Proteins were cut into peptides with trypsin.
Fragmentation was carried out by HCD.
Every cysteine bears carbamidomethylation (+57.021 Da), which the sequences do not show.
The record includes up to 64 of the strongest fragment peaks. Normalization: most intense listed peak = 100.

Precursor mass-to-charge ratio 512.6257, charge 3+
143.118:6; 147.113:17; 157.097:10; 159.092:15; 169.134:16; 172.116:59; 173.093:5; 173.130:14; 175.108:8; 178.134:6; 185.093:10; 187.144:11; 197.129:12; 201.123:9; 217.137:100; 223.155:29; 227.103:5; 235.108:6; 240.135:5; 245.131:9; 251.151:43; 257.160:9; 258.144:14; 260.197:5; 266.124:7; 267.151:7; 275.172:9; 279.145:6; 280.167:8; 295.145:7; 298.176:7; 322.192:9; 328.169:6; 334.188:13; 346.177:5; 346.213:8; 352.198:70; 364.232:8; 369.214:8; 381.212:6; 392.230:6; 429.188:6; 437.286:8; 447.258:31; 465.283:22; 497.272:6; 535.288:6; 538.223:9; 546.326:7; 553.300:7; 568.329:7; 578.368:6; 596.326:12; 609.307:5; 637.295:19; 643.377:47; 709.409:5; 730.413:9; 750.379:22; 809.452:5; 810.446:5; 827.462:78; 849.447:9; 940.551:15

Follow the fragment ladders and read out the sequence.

With a charge of 3+, the precursor at m/z 512.6257 amounts to 1534.855 Da as a neutral molecule.

Starting from water plus a proton (19.018), the y series reads from the C-terminus:
y1 147.113: +128.095 = K
y2 275.172: +128.059 = Q
y3 346.213: +71.041 = A
y4 447.258: +101.045 = T
y5 546.326: +99.068 = V
y6 643.377: +97.051 = P
y7 730.413: +87.036 = S
y8 827.462: +97.049 = P
y9 940.551: +113.089 = L/I
Step from the last y ion to MH+: 595.31 = a gap of unknown composition

b fragments, read from the N-terminus, starting with one proton (1.007):
b2 245.131: +244.124 = maybe F + P, or L/I + M; order not shown
b3 346.177: +101.046 = T
b5 596.326: +250.149 = maybe H + L/I; order not shown
b6 709.409: +113.083 = L/I

From these steps alone: (244.124 Da)T(250.149 Da)LPSPVTAQK. I and L are not distinguished.

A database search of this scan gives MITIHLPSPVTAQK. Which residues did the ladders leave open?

244.124 = MI (calculated 244.125)
250.149 = IH (calculated 250.143)
The peptide's calculated mass is 1534.854 Da.

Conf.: 99%
Ion assignments: 147.113 = y1 +K; 275.172 = y2 +Q; 346.213 = y3 +A; 447.258 = y4 +T; 546.326 = y5 +V; 643.377 = y6 +P; 322.192 = y6^2; 730.413 = y7 +S; 827.462 = y8 +P; 940.551 = y9 +L; 245.131 = b2 +MI; 346.177 = b3 +T; 596.326 = b5 +IH; 709.409 = b6 +L; 257.160 = y2-18; 258.144 = y2-17; 809.452 = y8-18; 810.446 = y8-17; 328.169 = b3-18; 217.137 = a2; 568.329 = a5; 157.097 = PS-28 internal; 169.134 = PV-28 internal; 173.093 = TA internal; 173.130 = VT-28 internal; 185.093 = PS internal; 197.129 = PV internal; 201.123 = VT internal; 223.155 = IH-28 internal; 251.151 = IH internal; 280.167 = LPS-18 internal; 298.176 = LPS internal; 334.188 = TIH-18 internal; 352.198 = TIH internal; 364.232 = IHL internal; 369.214 = PVTA internal; 381.212 = PSPV internal; 465.283 = ITIH internal; 497.272 = PVTAQ internal; 553.300 = PSPVTA internal